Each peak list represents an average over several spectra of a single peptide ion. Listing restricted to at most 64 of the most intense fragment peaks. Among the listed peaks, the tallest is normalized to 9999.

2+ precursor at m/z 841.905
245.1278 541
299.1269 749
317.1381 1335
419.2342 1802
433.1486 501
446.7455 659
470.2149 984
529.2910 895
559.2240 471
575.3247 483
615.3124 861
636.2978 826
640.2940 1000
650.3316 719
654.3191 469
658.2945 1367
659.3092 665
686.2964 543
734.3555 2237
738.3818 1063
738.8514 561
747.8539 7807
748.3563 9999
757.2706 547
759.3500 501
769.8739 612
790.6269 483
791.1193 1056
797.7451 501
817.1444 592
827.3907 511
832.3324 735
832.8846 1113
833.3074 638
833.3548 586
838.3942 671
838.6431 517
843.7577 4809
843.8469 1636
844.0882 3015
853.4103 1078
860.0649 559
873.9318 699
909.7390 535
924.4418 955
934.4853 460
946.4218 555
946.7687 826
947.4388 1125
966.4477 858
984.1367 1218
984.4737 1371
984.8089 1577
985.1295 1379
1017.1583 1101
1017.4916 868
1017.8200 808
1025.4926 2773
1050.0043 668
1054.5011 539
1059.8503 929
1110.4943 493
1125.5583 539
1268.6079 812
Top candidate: STPESGVTADYGVPFR
Confidence: 99%
Modifications: none; Chemical formula: C74H111N19O26; Calculated monoisotopic mass: 1681.7948 Da; Share of listed intensity explained: 43%; Residues the ladder does not order: S1-T2, P3-E4, S5-G6, G12-V13, P14-R16
Fragment matches: 419.2342 y3, 575.3247 y5, 738.3818 y6, 853.4103 y7, 924.4418 y8, 1025.4926 y9, 1268.6079 y12, 747.8539 y14^2, 559.2240 b6, 658.2945 b7, 759.3500 b8, 738.8514 y14-H2O^2, 640.2940 b7-H2O, 832.8846 precursor-H2O^2, 470.2149 internal PESGV, 659.3092 b7 iso1, 748.3563 y14^2 iso1

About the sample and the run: Taxonomy: Zea mays. The peptide ions were fragmented by CID.